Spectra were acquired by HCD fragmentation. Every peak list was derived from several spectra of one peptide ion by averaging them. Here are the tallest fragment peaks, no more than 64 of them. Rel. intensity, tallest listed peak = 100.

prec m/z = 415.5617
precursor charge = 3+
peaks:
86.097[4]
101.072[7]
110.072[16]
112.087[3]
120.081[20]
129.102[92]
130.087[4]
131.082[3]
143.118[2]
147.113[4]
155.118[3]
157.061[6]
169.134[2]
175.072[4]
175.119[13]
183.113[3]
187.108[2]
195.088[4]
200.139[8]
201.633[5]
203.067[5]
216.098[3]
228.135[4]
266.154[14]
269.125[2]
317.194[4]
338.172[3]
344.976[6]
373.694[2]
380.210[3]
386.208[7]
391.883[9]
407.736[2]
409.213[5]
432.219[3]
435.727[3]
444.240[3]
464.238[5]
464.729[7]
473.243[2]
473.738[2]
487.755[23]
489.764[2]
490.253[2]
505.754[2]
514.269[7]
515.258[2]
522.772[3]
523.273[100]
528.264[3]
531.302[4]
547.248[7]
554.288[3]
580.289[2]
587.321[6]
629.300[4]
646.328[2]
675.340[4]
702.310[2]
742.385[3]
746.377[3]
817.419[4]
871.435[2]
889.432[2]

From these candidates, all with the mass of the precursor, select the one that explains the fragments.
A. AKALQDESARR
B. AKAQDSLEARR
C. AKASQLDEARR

C, which is AKASQLDEARR.

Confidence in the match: 99%
Fragment assignments: 523.273 is y9 2+, 487.755 is y8 2+, 266.154 is y4 2+, 175.119 is y1, 391.883 is y10 3+, 200.139 is b2, 101.072 is Imm-Q, 514.269 is y4-NH3, 587.321 is y10 2+, 201.633 is y3 2+, 629.300 is y5-NH3, 531.302 is y4, 86.097 is Imm-L/I, 444.240 is y7 2+, 742.385 is y6-NH3, 183.113 is b2-NH3, 216.098 is internal SQ, 380.210 is y6 2+, 112.087 is Imm-R-NH3, 435.727 is y7-NH3 2+, 646.328 is y5